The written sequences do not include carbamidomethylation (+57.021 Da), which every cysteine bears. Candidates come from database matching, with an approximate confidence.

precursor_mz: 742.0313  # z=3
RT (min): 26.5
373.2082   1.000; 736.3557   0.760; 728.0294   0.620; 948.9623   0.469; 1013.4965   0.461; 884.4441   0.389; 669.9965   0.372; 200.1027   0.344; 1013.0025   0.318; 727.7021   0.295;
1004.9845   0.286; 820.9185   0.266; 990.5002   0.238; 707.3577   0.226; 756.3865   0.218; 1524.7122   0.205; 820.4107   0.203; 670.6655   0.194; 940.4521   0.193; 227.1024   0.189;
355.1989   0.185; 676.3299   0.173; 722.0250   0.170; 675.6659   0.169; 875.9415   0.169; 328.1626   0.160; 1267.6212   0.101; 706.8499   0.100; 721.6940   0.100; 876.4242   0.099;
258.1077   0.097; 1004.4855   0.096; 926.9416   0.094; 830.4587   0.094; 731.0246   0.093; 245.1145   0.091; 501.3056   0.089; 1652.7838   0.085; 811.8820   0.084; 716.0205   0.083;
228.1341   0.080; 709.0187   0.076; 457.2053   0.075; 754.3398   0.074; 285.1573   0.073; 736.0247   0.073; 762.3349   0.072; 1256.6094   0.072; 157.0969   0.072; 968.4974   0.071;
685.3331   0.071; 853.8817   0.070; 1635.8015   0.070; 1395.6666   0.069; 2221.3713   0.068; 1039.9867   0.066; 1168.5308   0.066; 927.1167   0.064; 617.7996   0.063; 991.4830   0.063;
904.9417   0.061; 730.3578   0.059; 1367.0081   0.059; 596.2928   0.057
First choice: [Carbamyl]-GVQEQQVRHECEVTKPEK
Certainty: 0.99
Runners-up: -
Monoisotopic mass: 2223.0702 Da; Mass error: +0.8 ppm; Share of listed intensity explained: 62%; Protein: Zinc finger and SCAN domain-containing protein 26 (ZSCAN26, Q16670)
Peak labels:
373.2082   1.000 [y3]; 736.3557   0.760 [p-NH3(3+)]; 728.0294   0.620 [unassigned]; 948.9623   0.469 [y15(2+)]; 1013.4965   0.461 [y16(2+) M+1]; 884.4441   0.389 [y14(2+)]; 669.9965   0.372 [unassigned]; 200.1027   0.344 [b2]; 1013.0025   0.318 [y16(2+)]; 727.7021   0.295 [unassigned];
1004.9845   0.286 [unassigned]; 820.9185   0.266 [y13(2+) M+1]; 990.5002   0.238 [y8]; 707.3577   0.226 [unassigned]; 756.3865   0.218 [y12(2+)]; 1524.7122   0.205 [unassigned]; 820.4107   0.203 [y13(2+)]; 670.6655   0.194 [unassigned]; 940.4521   0.193 [y15-NH3(2+)]; 227.1024   0.189 [internal PE];
355.1989   0.185 [y3-H2O]; 676.3299   0.173 [unassigned]; 722.0250   0.170 [unassigned]; 675.6659   0.169 [y16(3+)]; 875.9415   0.169 [y14-NH3(2+)]; 328.1626   0.160 [b3]; 1267.6212   0.101 [unassigned]; 706.8499   0.100 [y11(2+)]; 721.6940   0.100 [unassigned]; 876.4242   0.099 [unassigned];
258.1077   0.097 [internal QE]; 1004.4855   0.096 [y16-NH3(2+)]; 926.9416   0.094 [unassigned]; 830.4587   0.094 [y7]; 731.0246   0.093 [unassigned]; 245.1145   0.091 [unassigned]; 501.3056   0.089 [y4]; 1652.7838   0.085 [unassigned]; 811.8820   0.084 [b13(2+)]; 716.0205   0.083 [unassigned];
228.1341   0.080 [internal VQ]; 709.0187   0.076 [unassigned]; 457.2053   0.075 [b4]; 754.3398   0.074 [unassigned]; 285.1573   0.073 [unassigned]; 736.0247   0.073 [p-H2O(3+)]; 762.3349   0.072 [b12(2+)]; 1256.6094   0.072 [y10]; 157.0969   0.072 [unassigned]; 968.4974   0.071 [b8];
685.3331   0.071 [unassigned]; 853.8817   0.070 [b14-NH3(2+)]; 1635.8015   0.070 [unassigned]; 1395.6666   0.069 [y11-NH3]; 2221.3713   0.068 [unassigned]; 1039.9867   0.066 [unassigned]; 1168.5308   0.066 [unassigned]; 927.1167   0.064 [unassigned]; 617.7996   0.063 [b10(2+)]; 991.4830   0.063 [unassigned];
904.9417   0.061 [unassigned]; 730.3578   0.059 [unassigned]; 1367.0081   0.059 [unassigned]; 596.2928   0.057 [unassigned]

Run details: The material is from Homo sapiens. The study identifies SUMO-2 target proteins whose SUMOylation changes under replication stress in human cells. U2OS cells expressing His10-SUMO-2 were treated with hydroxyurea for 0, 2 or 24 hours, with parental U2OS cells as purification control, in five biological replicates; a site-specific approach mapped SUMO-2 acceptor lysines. Recorded for this sample: strain: U2OS; treatment: untreated; time: 0 h; extract: His10-SUMO-2 conjugate purification (denaturing). Digestion protease: trypsin. Which fragmentation method? HCD.